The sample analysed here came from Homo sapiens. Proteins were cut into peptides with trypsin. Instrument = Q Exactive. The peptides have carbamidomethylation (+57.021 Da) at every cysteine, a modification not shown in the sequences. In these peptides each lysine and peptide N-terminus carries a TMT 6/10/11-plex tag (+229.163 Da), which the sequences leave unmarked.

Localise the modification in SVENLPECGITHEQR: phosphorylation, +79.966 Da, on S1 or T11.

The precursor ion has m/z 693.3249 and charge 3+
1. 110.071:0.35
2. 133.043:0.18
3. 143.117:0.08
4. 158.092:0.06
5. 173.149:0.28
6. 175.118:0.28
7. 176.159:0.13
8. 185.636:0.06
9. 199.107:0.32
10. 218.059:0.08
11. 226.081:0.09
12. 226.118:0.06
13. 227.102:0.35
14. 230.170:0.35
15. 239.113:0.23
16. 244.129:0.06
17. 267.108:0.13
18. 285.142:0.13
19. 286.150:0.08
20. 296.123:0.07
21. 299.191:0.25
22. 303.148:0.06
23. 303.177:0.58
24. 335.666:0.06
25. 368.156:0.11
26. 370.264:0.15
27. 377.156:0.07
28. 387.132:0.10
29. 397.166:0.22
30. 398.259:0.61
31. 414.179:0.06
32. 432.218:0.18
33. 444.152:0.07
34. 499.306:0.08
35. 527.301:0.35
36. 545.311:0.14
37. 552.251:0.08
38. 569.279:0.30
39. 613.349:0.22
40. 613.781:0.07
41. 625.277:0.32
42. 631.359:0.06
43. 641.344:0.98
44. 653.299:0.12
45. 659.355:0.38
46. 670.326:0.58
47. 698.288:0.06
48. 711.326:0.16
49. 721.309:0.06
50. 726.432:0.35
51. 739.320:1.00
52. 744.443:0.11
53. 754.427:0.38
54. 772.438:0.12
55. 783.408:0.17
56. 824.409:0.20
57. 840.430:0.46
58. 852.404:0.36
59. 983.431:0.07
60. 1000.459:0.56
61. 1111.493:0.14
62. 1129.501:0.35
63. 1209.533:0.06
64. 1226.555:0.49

Checked against y5 at 670.326, b4 at 739.320 and y8 at 1000.459: S1 fits, no fit for T11. S1 is the modified position, so the peptide reads S[Phospho]VENLPECGITHEQR.

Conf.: very strong, 99%
Identified fragments: 175.118 y1 | 303.177 y2 | 432.218 y3 | 569.279 y4 | 285.142 y4^2 | 670.326 y5 | 335.666 y5^2 | 783.408 y6 | 840.430 y7 | 1000.459 y8 | 1129.501 y9 | 1226.555 y10 | 613.781 y10^2 | 397.166 b1 | 625.277 b3 | 739.320 b4 | 852.404 b5 | 158.092 y1-NH3 | 286.150 y2-NH3 | 552.251 y4-NH3 | 653.299 y5-NH3 | 983.431 y8-NH3 | 1111.493 y9-H2O | 1209.533 y10-NH3 | 398.259 b2-H3PO4 | 527.301 b3-H3PO4 | 641.344 b4-H3PO4 | 721.309 b4-H2O | 754.427 b5-H3PO4 | 711.326 a4 | 824.409 a5 | 199.107 int(PE-CO) | 218.059 int(CG) | 227.102 int(PE) | 239.113 int(TH) | 267.108 int(HE) | 368.156 int(THE) | 387.132 int(PEC) | 444.152 int(PECG) | 110.071 H immonium | 133.043 C(cam) immonium | 230.170 intact tag